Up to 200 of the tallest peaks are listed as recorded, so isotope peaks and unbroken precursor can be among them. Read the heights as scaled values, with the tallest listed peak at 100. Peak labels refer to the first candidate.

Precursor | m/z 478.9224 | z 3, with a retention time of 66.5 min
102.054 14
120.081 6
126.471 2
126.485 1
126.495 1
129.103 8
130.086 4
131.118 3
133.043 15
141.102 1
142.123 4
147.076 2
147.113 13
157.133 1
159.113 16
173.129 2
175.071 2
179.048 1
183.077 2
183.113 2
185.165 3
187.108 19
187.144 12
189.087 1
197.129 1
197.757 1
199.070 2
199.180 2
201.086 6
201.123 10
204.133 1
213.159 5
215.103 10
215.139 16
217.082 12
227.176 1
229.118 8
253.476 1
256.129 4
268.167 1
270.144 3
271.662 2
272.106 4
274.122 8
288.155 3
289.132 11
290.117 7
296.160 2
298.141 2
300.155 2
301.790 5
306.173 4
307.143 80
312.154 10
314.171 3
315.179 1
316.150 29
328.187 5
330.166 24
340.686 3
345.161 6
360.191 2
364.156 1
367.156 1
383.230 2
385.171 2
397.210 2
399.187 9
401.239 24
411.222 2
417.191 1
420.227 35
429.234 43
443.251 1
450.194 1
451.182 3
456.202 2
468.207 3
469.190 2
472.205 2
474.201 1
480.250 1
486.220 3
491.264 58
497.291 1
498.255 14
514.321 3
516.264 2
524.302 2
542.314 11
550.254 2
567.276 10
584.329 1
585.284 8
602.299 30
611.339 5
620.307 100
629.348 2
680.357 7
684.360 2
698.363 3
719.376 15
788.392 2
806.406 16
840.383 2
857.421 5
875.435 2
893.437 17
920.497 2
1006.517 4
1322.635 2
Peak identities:
mz,ion
620.307,y5
307.143,y2
491.264,y4
429.234,b4
420.227,y3
602.299,y5-18
316.150,internal TDV
330.166,b3
401.239,a4
187.108,internal SV
893.437,y8
806.406,y7
215.139,b2
159.113,internal SV-28
133.043,C(cam) immonium
719.376,y6
102.054,E immonium
147.113,y1
187.144,a2
217.082,internal TD
289.132,y2-18
542.314,b5
215.103,internal DV
201.123,internal LS
312.154,b3-18
229.118,internal VE
129.103,y1-18
274.122,internal LC[Carbamidomethyl]
290.117,y2-17
201.086,internal EA
345.161,internal ALC[Carbamidomethyl]
213.159,internal VL
328.187,internal DVL
611.339,b6-18
1006.517,y9
130.086,y1-17
514.321,a5
314.171,internal EAL
270.144,internal LSS-18
288.155,internal LSS
185.165,internal VL-28
524.302,b5-18
300.155,internal VEA
875.435,y8-18
411.222,b4-18
360.191,y6(2+)
296.160,internal EAL-18
629.348,b6
183.113,internal LS-18
183.077,internal EA-18
788.392,y7-18
298.141,internal TDV-18
173.129,internal LS-28
199.070,internal TD-18
175.071,internal SS
147.076,internal SS-28
474.201,internal EALC[Carbamidomethyl]
189.087,internal TD-28
197.129,b2-18
Best hit: ITDVLSSVEALC[Carbamidomethyl]K
Probability correct: 99%
Modifications: carbamidomethylation on C12 | Formula: C61H107N15O22S | Calculated monoisotopic mass: 1433.7436 Da | Matched intensity: 84% | Backbone bonds with an ion: 11 of 12 | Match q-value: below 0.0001 | From protein: CFEM domain-containing protein (SMACR_08019, A0A8S8ZT60) | Protein's organism: Sordaria macrospora | Neutral mass: 1433.745 Da

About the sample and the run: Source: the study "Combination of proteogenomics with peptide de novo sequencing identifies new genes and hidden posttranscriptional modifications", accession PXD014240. Species: Sordaria macrospora. Recorded for this sample: strain: R19027 (wild type); genotype: wild type; genome: PRJNA391581; material: mycelium; time: 7 days; medium: BMM liquid medium; method: trypsin digestion, pH 8. Enzymatic digestion was performed using trypsin.